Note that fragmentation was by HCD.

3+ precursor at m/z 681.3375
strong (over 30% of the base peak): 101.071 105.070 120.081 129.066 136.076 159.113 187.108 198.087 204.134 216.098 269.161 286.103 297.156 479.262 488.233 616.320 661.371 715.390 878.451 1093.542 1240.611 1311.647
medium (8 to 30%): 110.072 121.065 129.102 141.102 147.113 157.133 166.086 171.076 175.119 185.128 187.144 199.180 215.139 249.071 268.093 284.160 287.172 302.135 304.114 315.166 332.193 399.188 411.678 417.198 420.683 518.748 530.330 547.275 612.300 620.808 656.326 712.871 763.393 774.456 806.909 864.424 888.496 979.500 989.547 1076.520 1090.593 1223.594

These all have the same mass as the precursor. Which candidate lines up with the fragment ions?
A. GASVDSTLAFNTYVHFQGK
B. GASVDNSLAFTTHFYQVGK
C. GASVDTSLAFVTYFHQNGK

GASVDSTLAFNTYVHFQGK, option A.

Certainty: high
What each peak is:
147.11 → y1
204.13 → y2
332.19 → y3
479.26 → y4
616.32 → y5
715.39 → y6
878.45 → y7
979.50 → y8
1093.54 → y9
547.28 → y9++
1240.61 → y10
620.81 → y10++
1311.65 → y11
656.33 → y11++
712.87 → y12++
763.39 → y13++
806.91 → y14++
864.42 → y15++
129.07 → b2
216.10 → b3
315.17 → b4
129.10 → y1-H2O
187.11 → y2-NH3
1076.52 → y9-NH3
1223.59 → y10-NH3
612.30 → y10-NH3++
198.09 → b3-H2O
297.16 → b4-H2O
101.07 → a2
287.17 → a4
157.13 → int. LA-CO
185.13 → int. LA
187.14 → int. TL-CO
215.14 → int. TL
286.10 → int. DST-H2O
302.14 → int. SVD
304.11 → int. DST
417.20 → int. DSTL
110.07 → imm. H
120.08 → imm. F
136.08 → imm. Y